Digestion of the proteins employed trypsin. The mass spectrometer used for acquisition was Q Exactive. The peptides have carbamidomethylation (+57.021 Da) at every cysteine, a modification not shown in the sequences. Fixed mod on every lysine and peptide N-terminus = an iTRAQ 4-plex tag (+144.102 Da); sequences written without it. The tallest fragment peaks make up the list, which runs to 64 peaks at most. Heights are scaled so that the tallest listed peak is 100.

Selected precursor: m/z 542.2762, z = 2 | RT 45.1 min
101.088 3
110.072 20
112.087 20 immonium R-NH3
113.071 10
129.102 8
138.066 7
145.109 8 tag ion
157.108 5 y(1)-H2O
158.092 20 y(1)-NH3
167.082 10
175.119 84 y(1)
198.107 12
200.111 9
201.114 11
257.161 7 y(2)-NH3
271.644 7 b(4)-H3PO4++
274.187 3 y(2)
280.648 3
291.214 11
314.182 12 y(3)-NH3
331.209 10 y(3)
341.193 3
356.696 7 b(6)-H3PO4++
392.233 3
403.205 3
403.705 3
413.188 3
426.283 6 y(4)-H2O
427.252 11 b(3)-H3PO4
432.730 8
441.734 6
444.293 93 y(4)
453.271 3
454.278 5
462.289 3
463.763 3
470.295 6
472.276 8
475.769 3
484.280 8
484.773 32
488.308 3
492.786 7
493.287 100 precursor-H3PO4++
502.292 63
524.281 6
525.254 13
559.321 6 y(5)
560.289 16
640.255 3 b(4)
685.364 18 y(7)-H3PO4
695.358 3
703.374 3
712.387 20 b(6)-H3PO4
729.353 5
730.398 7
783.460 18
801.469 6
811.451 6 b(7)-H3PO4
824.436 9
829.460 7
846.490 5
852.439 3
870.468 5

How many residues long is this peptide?
Peptide length = 8 residues.

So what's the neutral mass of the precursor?
Taking the proton mass 1.00728 off the m/z and then multiplying by 2 gives 1082.538 Da.

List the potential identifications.
RGS(ph)DIGVR
P(correct): 99%

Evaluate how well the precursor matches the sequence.
Computed m/z 542.2751, giving +2.1 ppm error.

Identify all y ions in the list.
y1, y2, y3, y4 and y5.